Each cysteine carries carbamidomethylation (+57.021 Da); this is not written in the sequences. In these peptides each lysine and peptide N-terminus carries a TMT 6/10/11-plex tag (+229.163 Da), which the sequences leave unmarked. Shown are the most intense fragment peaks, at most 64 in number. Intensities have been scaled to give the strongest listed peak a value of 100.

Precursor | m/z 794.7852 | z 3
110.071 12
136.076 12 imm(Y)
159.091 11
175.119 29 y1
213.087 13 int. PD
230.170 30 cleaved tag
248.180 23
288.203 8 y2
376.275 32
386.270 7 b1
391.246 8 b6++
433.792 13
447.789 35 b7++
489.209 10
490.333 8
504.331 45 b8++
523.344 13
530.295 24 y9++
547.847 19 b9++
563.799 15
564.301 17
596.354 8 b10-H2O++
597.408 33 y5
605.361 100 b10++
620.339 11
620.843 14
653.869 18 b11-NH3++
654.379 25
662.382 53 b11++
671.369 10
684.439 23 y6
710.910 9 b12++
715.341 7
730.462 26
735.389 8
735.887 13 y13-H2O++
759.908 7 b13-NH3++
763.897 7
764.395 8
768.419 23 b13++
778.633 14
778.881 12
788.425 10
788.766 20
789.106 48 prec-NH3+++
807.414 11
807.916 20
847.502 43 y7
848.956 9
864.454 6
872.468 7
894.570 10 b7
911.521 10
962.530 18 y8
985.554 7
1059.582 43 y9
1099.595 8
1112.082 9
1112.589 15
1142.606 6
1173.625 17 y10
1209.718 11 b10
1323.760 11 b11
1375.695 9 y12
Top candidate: RPGGLALLSDNPDYSPIVLR
Confidence in the match: 0.99
Modifications: only the fixed ones | Molecular formula: C104[13C]4H177N28[15N]O31 | Explained intensity: 63% | Bonds covered: 13 of 19 | Residues the ladder does not order: P2-A6, P16-V18

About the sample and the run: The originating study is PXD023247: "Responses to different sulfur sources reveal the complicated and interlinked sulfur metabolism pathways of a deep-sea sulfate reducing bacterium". The sample under study is from Oceanidesulfovibrio marinus. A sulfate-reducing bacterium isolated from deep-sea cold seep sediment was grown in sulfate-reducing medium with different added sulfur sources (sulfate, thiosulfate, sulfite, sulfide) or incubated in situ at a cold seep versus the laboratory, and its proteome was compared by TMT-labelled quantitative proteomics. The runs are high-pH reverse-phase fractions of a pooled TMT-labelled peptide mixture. Experimental condition: run type: fraction series; strain: CS1; material: cells. Protease for the digest: trypsin. The mass spectrometer used was Q Exactive Plus, with HCD as the fragmentation method.